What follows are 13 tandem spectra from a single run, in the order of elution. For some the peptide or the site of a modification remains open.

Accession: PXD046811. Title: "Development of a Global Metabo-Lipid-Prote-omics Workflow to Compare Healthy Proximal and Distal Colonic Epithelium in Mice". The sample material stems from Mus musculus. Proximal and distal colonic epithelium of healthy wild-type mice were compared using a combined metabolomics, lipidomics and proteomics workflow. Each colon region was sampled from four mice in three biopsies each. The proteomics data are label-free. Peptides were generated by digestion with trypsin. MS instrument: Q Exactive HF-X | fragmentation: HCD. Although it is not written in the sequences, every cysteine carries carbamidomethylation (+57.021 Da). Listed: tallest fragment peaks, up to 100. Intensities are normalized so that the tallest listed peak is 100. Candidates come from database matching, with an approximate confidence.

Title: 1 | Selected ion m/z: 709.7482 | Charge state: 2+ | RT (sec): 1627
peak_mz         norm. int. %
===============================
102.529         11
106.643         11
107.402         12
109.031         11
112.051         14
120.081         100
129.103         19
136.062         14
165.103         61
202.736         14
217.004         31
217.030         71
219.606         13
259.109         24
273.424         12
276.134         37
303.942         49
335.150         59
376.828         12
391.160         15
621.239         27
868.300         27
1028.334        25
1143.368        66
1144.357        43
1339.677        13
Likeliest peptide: FQDCCSGGGDCR
How sure: 90%
Chemical formula: C52H79N19O22S3 | Error: +0.7 ppm | Cleavages seen: 5 of 11 | Stretches of unproven order: F1-Q2, C5-S6, G7-D10, C11-R12
Marked peaks:
120.081 → immonium F
259.109 → b2-NH3+
276.134 → b2+
335.150 → y2+
391.160 → b3+
621.239 → y6+
868.300 → y8+
1028.334 → y9+
1143.368 → y10+

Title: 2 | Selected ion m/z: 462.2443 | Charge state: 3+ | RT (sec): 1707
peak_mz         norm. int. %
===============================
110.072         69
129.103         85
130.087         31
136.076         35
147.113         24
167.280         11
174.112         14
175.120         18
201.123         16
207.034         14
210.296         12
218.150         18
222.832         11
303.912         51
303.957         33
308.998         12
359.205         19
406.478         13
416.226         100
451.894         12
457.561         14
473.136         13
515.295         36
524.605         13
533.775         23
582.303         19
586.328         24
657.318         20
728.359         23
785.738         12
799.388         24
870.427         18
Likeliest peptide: AKEAEAGAAAVGPSR
How sure: 98%
Chemical formula: C57H97N19O21 | Error: +0.3 ppm | Cleavages seen: 7 of 14 | Stretches of unproven order: A1-G7, P13-S14
Marked peaks:
175.120 → y1+
359.205 → y3+
416.226 → y4+
515.295 → y5+
586.328 → y6+
657.318 → b7+
728.359 → b8+
799.388 → b9+
870.427 → b10+

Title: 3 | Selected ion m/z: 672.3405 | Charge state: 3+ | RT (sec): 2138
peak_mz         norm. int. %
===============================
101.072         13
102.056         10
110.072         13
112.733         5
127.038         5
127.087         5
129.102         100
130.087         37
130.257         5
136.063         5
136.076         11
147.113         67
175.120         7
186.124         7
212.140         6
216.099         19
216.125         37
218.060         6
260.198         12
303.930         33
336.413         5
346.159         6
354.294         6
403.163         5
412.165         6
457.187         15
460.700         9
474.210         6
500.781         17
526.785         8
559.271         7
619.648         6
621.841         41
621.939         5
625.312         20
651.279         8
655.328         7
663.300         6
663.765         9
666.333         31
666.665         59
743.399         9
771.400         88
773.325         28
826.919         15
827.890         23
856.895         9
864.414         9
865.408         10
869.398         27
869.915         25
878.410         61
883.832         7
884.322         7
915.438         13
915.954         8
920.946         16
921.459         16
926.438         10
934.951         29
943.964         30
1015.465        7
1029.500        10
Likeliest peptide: KGCQPSDIENPRGSQTIK
How sure: 99%
Chemical formula: C82H139N27O30S | Error: +4.7 ppm | Cleavages seen: 9 of 17 | Stretches of unproven order: P5-D7, I8-E9, N10-Q15
Marked peaks:
101.072 → immonium Q
102.056 → immonium E
129.102 → y1-H2O+
130.087 → y1-NH3+
147.113 → y1+
186.124 → b2+
216.099 → int(SQ)
218.060 → int(GC)
260.198 → y2+
346.159 → b3+
457.187 → b4-NH3+
474.210 → b4+
500.781 → y9++
621.841 → y11++
666.333 → precursor-H2O+++
666.665 → precursor-NH3+++
771.400 → y14++
773.325 → b7+
826.919 → y15-NH3++
827.890 → b15++
869.398 → b8-NH3+
878.410 → b16++
915.438 → y16++
926.438 → b17-NH3++
934.951 → b17++
943.964 → y17++
1015.465 → b9+

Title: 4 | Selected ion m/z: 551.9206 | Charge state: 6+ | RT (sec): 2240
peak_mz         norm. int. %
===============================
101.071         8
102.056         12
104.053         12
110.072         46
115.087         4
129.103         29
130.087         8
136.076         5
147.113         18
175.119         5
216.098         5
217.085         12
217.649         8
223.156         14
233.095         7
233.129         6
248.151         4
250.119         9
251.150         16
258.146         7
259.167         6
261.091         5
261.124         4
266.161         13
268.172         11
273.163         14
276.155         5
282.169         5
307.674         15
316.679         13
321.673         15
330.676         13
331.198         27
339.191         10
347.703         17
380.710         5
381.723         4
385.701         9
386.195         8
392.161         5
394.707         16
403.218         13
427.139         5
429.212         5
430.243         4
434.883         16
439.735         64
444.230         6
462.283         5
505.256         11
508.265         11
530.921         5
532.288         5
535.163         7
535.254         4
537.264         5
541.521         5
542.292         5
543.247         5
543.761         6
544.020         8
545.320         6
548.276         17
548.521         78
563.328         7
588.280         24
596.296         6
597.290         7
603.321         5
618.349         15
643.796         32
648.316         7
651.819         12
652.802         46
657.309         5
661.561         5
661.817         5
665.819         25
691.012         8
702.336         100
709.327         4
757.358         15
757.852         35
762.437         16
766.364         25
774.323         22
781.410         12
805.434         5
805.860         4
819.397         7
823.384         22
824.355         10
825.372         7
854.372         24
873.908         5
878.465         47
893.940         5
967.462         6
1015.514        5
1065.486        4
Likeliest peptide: MENCLGDSRHEAEKPETSENTETSGKIEK
How sure: 90%
Chemical formula: C132H216N40O55S2 | Error: +0.7 ppm | Cleavages seen: 8 of 28 | Stretches of unproven order: M1-E2, N3-C4, L5-T17, S18-E22, S24-G25, K26-I27
Marked peaks:
102.056 → immonium E
104.053 → immonium M
110.072 → immonium H
129.103 → y1-H2O+
130.087 → y1-NH3+
147.113 → y1+
233.095 → a2+
258.146 → y2-H2O+
259.167 → y4++
261.091 → b2+
276.155 → y2+
331.198 → y6++
381.723 → y7++
535.163 → b4+
661.817 → y12++
762.437 → y7+

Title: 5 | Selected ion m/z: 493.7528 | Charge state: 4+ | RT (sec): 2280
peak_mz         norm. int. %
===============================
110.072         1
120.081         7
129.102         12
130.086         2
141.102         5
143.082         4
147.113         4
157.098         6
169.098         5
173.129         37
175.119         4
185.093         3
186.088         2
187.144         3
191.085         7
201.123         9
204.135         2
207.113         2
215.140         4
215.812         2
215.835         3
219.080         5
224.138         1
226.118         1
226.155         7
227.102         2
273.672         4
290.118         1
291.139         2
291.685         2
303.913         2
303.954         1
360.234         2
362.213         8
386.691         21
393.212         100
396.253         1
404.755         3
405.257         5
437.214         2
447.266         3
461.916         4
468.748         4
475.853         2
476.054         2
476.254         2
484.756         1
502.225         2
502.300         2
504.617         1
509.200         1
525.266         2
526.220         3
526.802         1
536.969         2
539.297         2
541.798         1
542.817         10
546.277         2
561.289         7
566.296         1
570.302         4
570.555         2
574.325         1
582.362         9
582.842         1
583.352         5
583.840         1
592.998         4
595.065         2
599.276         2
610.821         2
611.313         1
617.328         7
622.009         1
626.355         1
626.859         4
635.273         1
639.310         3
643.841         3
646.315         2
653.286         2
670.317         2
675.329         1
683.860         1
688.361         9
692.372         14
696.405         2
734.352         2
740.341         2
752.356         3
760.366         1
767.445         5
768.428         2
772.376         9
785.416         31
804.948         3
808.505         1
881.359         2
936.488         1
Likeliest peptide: SPHTTEVVGGAPQHEQIGK
How sure: 90%
Chemical formula: C84H134N26O29 | Error: +0.6 ppm | Cleavages seen: 8 of 18 | Stretches of unproven order: S1-P2, H3-E6, G9-A11, P12-H14, E15-I17
Marked peaks:
110.072 → immonium H
129.102 → y1-H2O+
130.086 → y1-NH3+
147.113 → y1+
157.098 → a2+
185.093 → b2+
204.135 → y2+
468.748 → y8++
561.289 → y11++
574.325 → y5+
610.821 → y12++
635.273 → b6-H2O+
653.286 → b6+
734.352 → b7-H2O+
752.356 → b7+
936.488 → y8+
Probably co-isolated: SMANPPAAVK/2 at m/z 493.26, with b2+ 219.080, b3+ 290.118, y6+ 582.362, y7+ 696.405, b8+ 740.341, y8+ 767.445

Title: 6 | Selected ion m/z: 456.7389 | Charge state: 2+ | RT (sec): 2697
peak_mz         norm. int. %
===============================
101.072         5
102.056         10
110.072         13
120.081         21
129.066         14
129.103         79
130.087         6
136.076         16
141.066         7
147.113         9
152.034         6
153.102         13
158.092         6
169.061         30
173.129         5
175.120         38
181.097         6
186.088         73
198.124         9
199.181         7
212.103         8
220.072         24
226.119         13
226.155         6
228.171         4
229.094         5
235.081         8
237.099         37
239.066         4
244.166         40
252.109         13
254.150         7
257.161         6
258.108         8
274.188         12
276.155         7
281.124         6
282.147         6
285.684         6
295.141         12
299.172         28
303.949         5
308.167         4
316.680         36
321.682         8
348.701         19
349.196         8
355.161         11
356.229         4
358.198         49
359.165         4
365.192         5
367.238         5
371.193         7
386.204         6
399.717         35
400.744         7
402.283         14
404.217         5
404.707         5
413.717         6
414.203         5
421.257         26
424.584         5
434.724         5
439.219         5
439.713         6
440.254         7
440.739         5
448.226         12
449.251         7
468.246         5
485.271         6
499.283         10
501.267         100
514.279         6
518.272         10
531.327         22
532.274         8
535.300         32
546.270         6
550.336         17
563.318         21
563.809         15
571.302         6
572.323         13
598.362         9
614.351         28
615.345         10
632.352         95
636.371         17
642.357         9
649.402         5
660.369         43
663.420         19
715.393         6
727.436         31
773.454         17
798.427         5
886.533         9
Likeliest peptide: NNLMAPPR
How sure: 65%
Marked peaks:
158.092 → y1-NH3+
175.120 → y1+
229.094 → b2+
399.717 → y7++
440.254 → y4+
448.226 → precursor-NH3++
571.302 → y5+
798.427 → y7+
Probably co-isolated: VKQELLEEVRK/3 at m/z 457.61, with y1+ 147.113, b2+ 228.171, b3+ 356.229, y3+ 402.283, b4+ 485.271, y4+ 531.327, y5+ 660.369, y6+ 773.454, y7+ 886.533

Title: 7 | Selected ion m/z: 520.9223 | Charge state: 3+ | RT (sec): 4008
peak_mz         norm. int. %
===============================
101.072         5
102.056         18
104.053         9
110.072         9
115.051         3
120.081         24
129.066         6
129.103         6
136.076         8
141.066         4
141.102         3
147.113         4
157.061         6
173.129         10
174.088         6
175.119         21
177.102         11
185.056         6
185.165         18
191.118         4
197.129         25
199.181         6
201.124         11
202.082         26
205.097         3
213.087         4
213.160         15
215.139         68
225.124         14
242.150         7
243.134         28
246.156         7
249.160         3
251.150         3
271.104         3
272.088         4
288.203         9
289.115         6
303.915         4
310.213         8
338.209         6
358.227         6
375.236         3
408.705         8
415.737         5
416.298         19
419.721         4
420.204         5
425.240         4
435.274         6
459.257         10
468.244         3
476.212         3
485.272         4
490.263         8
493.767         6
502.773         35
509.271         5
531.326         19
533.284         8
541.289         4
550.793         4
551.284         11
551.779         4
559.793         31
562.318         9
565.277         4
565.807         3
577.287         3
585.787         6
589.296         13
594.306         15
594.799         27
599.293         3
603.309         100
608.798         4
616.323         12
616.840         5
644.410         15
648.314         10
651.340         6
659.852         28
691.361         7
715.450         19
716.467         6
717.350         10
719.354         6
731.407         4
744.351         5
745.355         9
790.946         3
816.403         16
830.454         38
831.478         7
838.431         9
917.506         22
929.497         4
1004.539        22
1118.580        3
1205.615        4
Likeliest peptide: KELNMEPADLMNR
How sure: 90%
Chemical formula: C64H109N19O22S2 | Error: +0.9 ppm | Cleavages seen: 7 of 12 | Stretches of unproven order: K1-N4, M5-E6, M11-N12
Marked peaks:
102.056 → immonium E
104.053 → immonium M
175.119 → y1+
408.705 → y7++
420.204 → y3+
468.244 → b4-NH3+
485.272 → b4+
533.284 → y4+
599.293 → b5-NH3+
648.314 → y5+
719.354 → y6+
745.355 → b6+
816.403 → y7+

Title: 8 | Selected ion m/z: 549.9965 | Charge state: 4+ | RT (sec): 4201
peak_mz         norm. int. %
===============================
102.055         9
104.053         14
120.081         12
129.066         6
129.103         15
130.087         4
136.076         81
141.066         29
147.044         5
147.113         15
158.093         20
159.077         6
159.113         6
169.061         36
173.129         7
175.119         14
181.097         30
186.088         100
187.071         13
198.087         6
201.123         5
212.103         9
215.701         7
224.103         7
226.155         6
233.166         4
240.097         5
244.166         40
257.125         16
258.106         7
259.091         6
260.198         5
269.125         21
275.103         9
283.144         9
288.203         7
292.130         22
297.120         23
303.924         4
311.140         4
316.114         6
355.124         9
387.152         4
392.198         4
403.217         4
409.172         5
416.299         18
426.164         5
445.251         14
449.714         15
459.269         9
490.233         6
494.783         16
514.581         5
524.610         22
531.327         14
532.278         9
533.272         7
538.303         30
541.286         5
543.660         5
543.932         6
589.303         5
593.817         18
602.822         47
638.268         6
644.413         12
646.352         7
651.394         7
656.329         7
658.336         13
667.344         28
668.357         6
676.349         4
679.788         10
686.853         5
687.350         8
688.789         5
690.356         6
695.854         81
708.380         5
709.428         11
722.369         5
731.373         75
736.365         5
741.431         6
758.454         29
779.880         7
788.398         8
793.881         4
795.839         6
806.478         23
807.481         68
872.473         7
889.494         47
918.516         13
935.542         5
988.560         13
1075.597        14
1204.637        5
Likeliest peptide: YFFFHHSHGDTMTVMDPK
How sure: 90%
Chemical formula: C101H137N25O27S2 | Error: +0.5 ppm | Cleavages seen: 8 of 17 | Stretches of unproven order: Y1-F2, F3-D10, M15-D16
Marked peaks:
104.053 → immonium M
120.081 → immonium F
129.103 → y1-H2O+
130.087 → y1-NH3+
136.076 → immonium Y
147.113 → y1+
226.155 → y2-H2O+
244.166 → y2+
283.144 → a2+
311.140 → b2+
490.233 → y4+
589.303 → y5+
638.268 → b10++
679.788 → b11-H2O++
688.789 → b11++
690.356 → y6+
795.839 → b13-H2O++
Probably co-isolated: ANAGEESVMNLDKLR/3 at m/z 549.61, with y1+ 175.119, b2+ 186.088, b3+ 257.125, y2+ 288.203, y3+ 416.299, y4+ 531.327, y5+ 644.413, y6+ 758.454, y7+ 889.494, y8+ 988.560, y9+ 1075.597, y10+ 1204.637

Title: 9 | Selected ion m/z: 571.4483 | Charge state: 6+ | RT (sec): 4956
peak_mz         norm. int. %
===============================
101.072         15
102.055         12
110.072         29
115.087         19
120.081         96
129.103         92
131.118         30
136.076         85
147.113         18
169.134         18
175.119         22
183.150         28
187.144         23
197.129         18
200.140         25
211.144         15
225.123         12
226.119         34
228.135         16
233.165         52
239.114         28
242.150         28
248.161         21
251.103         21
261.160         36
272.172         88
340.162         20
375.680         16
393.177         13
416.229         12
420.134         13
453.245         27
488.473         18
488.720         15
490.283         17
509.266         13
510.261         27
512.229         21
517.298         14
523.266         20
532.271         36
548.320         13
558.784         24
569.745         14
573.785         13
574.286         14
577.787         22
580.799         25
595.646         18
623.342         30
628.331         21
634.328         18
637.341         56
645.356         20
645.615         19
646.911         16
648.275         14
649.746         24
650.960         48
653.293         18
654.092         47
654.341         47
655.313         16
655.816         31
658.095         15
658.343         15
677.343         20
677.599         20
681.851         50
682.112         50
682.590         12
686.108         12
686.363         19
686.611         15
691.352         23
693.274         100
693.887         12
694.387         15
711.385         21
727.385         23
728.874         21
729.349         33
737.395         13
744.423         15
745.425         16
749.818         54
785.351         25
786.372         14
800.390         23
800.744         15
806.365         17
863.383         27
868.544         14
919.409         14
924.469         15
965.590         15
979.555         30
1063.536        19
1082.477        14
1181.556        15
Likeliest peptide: VSIHSLGHMTPILSPQNLLSCDTHHQQGCR
How sure: 99%
Chemical formula: C143H231N47O45S3 | Error: +2.0 ppm | Cleavages seen: 15 of 29 | Stretches of unproven order: V1-G7, M9-T10, P15-Q16, S20-C21, T23-H24, H25-C29
Marked peaks:
101.072 → immonium Q
110.072 → immonium H
175.119 → y1+
340.162 → int(PQN)
393.177 → y6++
416.229 → b8++
453.245 → int(PQNL)
512.229 → y8++
523.266 → b10-H2O++
532.271 → b10++
569.745 → y9++
580.799 → b11++
628.331 → b12-H2O++
637.341 → b12++
650.960 → y16+++
693.274 → y11++
693.887 → b13++
694.387 → b7+
737.395 → b14++
749.818 → y12++
785.351 → y6+
806.365 → y13++
863.383 → y14++
1063.536 → b10+

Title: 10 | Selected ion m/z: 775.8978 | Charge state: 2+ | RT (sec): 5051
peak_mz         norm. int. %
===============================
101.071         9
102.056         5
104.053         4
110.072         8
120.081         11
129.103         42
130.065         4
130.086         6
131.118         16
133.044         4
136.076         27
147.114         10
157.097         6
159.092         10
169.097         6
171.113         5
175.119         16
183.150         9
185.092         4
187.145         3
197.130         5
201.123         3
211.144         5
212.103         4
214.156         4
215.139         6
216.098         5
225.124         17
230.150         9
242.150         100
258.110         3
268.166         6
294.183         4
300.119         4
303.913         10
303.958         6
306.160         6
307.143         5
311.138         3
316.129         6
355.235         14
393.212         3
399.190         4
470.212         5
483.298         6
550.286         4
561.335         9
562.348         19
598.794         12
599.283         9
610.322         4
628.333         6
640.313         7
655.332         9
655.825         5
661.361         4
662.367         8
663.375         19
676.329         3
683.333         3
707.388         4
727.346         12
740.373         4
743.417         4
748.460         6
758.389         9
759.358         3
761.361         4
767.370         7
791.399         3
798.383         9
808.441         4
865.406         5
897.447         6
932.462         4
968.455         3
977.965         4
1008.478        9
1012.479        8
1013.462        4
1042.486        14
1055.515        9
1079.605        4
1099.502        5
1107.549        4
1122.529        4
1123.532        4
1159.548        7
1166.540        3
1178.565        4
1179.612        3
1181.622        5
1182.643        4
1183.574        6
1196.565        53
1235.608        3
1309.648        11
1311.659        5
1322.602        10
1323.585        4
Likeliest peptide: LQLPSDVASGLYCK
How sure: 99%
Chemical formula: C68H111N17O22S | Error: +0.0 ppm | Cleavages seen: 11 of 13 | Stretches of unproven order: L1-Q2, G10-L11
Marked peaks:
101.071 → immonium Q
129.103 → y1-H2O+
130.086 → y1-NH3+
133.044 → immonium C(cam)
136.076 → immonium Y
147.114 → y1+
214.156 → a2+
216.098 → int(ASG)
225.124 → b2-NH3+
242.150 → b2+
300.119 → int(PSD)
307.143 → y2+
355.235 → b3+
399.190 → int(PSDV)
470.212 → y3+
640.313 → y5+
655.332 → y12++
727.346 → y6+
798.383 → y7+
897.447 → y8+
1012.479 → y9+
1099.502 → y10+
1196.565 → y11+
1309.648 → y12+

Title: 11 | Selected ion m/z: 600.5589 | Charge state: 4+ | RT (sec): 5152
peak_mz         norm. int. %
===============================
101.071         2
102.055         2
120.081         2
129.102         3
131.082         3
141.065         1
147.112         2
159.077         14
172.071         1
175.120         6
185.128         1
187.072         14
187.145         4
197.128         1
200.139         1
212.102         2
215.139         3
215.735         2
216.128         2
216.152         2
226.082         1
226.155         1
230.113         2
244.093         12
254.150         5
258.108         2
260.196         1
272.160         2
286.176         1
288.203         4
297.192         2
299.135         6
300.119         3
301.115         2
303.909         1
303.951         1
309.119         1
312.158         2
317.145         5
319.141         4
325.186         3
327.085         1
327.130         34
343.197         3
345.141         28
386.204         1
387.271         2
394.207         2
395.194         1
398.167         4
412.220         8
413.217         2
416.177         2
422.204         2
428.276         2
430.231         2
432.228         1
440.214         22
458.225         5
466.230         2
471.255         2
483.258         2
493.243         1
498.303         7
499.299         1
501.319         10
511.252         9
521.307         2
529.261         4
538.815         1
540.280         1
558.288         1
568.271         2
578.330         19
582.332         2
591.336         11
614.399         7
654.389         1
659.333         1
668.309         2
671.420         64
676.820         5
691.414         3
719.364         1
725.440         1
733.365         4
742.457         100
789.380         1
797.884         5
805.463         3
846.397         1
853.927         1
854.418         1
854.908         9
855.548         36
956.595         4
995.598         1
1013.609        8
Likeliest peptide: KVNESTQNWHQLENIGNFIK
How sure: 90%
Chemical formula: C106H163N31O33 | Error: +1.5 ppm | Cleavages seen: 12 of 19 | Stretches of unproven order: K1-E4, N8-Q11, N17-F18
Marked peaks:
101.071 → immonium Q
102.055 → immonium E
120.081 → immonium F
129.102 → y1-H2O+
147.112 → y1+
260.196 → y2+
325.186 → b3-NH3+
394.207 → b7++
471.255 → b4+
521.307 → y4+
540.280 → b5-H2O+
558.288 → b5+
578.330 → y5+
659.333 → b6+
668.309 → b11-NH3++
676.820 → b11++
691.414 → y6+
733.365 → b12++
789.380 → b13-NH3++
797.884 → b13++
805.463 → y7+
846.397 → b14-NH3++
854.908 → b14++

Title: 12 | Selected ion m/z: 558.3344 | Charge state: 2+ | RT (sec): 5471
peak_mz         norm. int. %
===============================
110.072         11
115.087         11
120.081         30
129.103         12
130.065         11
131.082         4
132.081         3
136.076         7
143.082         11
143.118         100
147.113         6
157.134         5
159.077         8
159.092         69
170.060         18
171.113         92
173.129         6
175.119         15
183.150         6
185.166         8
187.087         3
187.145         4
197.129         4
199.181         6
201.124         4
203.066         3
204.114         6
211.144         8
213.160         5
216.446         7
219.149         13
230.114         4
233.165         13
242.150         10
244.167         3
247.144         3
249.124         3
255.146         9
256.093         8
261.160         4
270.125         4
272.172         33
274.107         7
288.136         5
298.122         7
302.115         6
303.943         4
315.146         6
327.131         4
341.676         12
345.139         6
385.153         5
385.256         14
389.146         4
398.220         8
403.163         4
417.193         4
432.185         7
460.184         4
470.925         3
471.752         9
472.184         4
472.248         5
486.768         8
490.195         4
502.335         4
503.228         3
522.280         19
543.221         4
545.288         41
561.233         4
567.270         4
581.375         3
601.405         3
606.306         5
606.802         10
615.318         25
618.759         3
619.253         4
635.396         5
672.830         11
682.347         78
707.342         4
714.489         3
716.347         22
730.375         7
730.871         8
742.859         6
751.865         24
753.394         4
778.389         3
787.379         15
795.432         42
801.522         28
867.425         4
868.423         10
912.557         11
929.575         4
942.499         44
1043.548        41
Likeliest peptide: WQSLVLTIR
How sure: 90%
Chemical formula: C52H86N14O13 | Error: +3.9 ppm | Cleavages seen: 6 of 8 | Stretches of unproven order: L6-I8
Marked peaks:
159.092 → immonium W
175.119 → y1+
298.122 → b2-NH3+
315.146 → b2+
385.153 → b3-NH3+
502.335 → y4+
601.405 → y5+
714.489 → y6+
801.522 → y7+
912.557 → y8-NH3+
929.575 → y8+
Probably co-isolated: VAASDWTFLHCLPR/3 at m/z 558.28, with b2+ 171.113, b3+ 242.150, y2+ 272.172, y3+ 385.256, y4+ 545.288, y5+ 682.347, y6+ 795.432, y7+ 942.499, y8+ 1043.548

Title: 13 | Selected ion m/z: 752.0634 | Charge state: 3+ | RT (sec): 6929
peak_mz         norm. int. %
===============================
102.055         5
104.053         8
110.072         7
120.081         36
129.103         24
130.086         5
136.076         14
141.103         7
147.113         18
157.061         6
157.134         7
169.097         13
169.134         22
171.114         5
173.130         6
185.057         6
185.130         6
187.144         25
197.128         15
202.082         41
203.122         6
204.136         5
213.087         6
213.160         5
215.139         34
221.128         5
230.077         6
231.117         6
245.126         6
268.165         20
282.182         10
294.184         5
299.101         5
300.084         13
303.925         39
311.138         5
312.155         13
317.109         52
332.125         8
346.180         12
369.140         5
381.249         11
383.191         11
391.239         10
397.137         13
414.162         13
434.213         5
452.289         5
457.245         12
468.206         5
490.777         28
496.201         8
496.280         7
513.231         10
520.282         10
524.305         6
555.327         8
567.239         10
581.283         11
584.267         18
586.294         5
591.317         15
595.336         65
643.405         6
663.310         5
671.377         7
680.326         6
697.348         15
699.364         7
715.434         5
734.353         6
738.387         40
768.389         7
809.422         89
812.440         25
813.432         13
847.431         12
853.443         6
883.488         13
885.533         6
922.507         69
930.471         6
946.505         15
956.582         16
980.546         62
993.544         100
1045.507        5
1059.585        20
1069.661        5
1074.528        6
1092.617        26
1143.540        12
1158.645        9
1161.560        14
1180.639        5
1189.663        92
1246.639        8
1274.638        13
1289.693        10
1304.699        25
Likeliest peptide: LRIGDQEFDSLPALLEFYK
How sure: 99%
Chemical formula: C105H160N24O31 | Error: +0.1 ppm | Cleavages seen: 10 of 18 | Stretches of unproven order: L1-D5, Q6-E7, F8-D9, A13-L14, F17-Y18
Marked peaks:
102.055 → immonium E
120.081 → immonium F
129.103 → y1-H2O+
130.086 → y1-NH3+
136.076 → immonium Y
147.113 → y1+
457.245 → y3+
490.777 → y8++
555.327 → b5+
581.283 → b10++
586.294 → y4+
699.364 → y5+
812.440 → b7+
883.488 → y7+
980.546 → y8+
1074.528 → b9+
1143.540 → b10-H2O+
1161.560 → b10+
1246.639 → a11+
1274.638 → b11+